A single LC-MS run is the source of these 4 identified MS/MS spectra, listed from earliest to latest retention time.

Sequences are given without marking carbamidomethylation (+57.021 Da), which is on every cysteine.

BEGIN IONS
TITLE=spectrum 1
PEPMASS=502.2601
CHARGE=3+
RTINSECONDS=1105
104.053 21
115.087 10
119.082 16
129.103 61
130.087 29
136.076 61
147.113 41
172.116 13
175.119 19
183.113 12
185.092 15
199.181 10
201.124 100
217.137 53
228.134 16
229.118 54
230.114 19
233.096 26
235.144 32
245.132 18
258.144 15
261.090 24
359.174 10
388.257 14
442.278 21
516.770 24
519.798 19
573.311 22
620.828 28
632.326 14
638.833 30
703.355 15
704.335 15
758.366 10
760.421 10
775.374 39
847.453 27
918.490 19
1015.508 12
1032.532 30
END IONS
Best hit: VEMLNASKEDLQK
Assignment confidence: firm
Theoretical neutral mass: 1503.7603 Da; Share of listed intensity explained: 67%; Protein match: Type VI secretion protein (MXAN_4808, Q1D304)
Annotation: 147.11 y1, 388.26 y3, 632.33 y5, 760.42 y6, 847.45 y7, 918.49 y8, 1032.53 y9, 516.77 y9(2+), 573.31 y10(2+), 638.83 y11(2+), 703.36 y12(2+), 229.12 b2, 129.10 y1-H2O, 130.09 y1-NH3, 258.14 y2-NH3, 1015.51 y9-NH3, 201.12 a2, 217.14 int ML-CO, 228.13 int LN, 233.10 int EM-CO, 245.13 int ML, 261.09 int EM, 359.17 int MLN, 104.05 imm(M)

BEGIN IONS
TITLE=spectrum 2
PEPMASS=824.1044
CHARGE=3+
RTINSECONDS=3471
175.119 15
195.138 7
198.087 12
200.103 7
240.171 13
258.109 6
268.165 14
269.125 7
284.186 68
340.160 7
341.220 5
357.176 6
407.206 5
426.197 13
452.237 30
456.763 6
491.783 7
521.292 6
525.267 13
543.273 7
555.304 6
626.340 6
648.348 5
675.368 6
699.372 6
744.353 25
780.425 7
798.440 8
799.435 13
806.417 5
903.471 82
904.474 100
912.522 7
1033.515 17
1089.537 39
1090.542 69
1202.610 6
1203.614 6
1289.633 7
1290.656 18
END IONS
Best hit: VSVGEAVGVIAAQSIGEPGTQLTMR
Assignment confidence: good
Theoretical neutral mass: 2469.2897 Da; Share of listed intensity explained: 39%; Protein match: DNA-directed RNA polymerase subunit beta' (rpoC, Q1D7U2)
Annotation: 175.12 y1, 407.21 y3, 648.35 y5, 806.42 y7, 903.47 y8, 452.24 y8(2+), 1089.54 y10, 1202.61 y11, 1289.63 y12, 543.27 b6, 699.37 b8, 798.44 b9, 268.17 b3-H2O, 525.27 b6-H2O, 780.43 b9-H2O, 258.11 int GEA, 341.22 int GVIA, 357.18 int VGEA, 1203.61 y11+i

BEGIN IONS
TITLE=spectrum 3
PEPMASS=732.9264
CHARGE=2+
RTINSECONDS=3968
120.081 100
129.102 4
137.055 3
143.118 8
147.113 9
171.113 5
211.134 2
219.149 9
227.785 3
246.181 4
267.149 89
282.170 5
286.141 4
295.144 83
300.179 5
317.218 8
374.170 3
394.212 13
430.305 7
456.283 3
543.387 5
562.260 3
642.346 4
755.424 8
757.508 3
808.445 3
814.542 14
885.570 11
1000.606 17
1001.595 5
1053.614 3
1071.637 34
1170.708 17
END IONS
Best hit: FFVADAGTLLLAVK
Assignment confidence: firm
Theoretical neutral mass: 1463.8388 Da; Share of listed intensity explained: 89%; Protein match: Lipoprotein (MXAN_5450, Q1D180)
Annotation: 147.11 y1, 246.18 y2, 317.22 y3, 430.31 y4, 543.39 y5, 757.51 y7, 814.54 y8, 885.57 y9, 1000.61 y10, 1071.64 y11, 1170.71 y12, 295.14 b2, 394.21 b3, 129.10 y1-H2O, 562.26 b5-H2O, 267.15 a2, 143.12 int VA-CO, 171.11 int VA, 286.14 int VAD, 120.08 imm(F)

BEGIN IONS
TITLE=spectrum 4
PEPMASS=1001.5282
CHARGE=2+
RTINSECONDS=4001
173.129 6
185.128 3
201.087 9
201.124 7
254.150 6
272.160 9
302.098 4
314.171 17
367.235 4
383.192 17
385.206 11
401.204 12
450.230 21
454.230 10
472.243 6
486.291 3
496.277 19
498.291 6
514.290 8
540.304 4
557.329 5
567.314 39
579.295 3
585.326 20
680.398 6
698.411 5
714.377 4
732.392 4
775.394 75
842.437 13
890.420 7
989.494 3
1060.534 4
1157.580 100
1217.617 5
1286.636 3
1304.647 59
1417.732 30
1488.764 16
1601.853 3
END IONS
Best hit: SIAELAIFPAVDPLDSTSR
Assignment confidence: firm
Theoretical neutral mass: 2001.0419 Da; Share of listed intensity explained: 90%; Protein match: ATP synthase subunit beta (atpD, Q1CX36)
Annotation: 450.23 y4, 775.39 y7, 890.42 y8, 989.49 y9, 1060.53 y10, 1157.58 y11, 579.30 y11(2+), 1304.65 y12, 1417.73 y13, 1488.76 y14, 1601.85 y15, 201.12 b2, 272.16 b3, 401.20 b4, 514.29 b5, 585.33 b6, 698.41 b7, 1286.64 y12-H2O, 254.15 b3-H2O, 383.19 b4-H2O, 496.28 b5-H2O, 567.31 b6-H2O, 680.40 b7-H2O, 173.13 a2, 486.29 a5, 557.33 a6, 185.13 int IA, 201.09 int AE, 314.17 int IAE, 385.21 int AELA

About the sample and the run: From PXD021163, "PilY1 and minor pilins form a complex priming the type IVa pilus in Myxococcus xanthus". The specimen is from Myxococcus xanthus DK 1622. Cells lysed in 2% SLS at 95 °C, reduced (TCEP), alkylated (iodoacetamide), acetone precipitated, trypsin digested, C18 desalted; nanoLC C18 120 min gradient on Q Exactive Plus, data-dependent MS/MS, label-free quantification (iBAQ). Experimental condition: strain: DK1622 derivative. Digestion was done with trypsin.